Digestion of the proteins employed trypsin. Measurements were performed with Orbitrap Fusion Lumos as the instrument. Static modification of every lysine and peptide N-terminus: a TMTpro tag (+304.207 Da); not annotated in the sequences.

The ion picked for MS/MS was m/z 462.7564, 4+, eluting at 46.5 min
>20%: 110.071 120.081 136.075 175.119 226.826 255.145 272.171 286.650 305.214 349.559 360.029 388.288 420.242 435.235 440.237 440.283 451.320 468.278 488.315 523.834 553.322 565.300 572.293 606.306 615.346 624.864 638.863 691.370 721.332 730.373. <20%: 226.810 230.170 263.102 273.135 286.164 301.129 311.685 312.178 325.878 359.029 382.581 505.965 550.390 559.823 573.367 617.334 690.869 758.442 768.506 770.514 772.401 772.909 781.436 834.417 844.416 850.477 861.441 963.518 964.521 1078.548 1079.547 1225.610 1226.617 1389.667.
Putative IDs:
1) YFDNKHYPR, 99%
PTMs: only the fixed ones; Chemical formula: C74[13C]14H128N18[15N]4O21; Share of listed intensity explained: 57%; Bonds covered: 8 of 8; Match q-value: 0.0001; Neutral mass: 1846.996 Da
Peak annotations: 468.28: b1+ | 435.24: y3+ | 572.29: y4+ | 305.21: intact tag | 272.17: y2+ | 110.07: immonium H | 730.37: b3+ | 120.08: immonium F | 175.12: y1+ | 638.86: b5++ | 286.65: y4++ | 615.35: b2+ | 136.08: immonium Y | 440.28: a1+ | 691.37: y8++ iso1 | 255.15: y2-NH3+ | 617.33: y7++ | 690.87: y8++ | 301.13: int(HY) | 559.82: y6++ | 844.42: b4+ | 273.14: int(HY-CO) | 263.10: int(FD)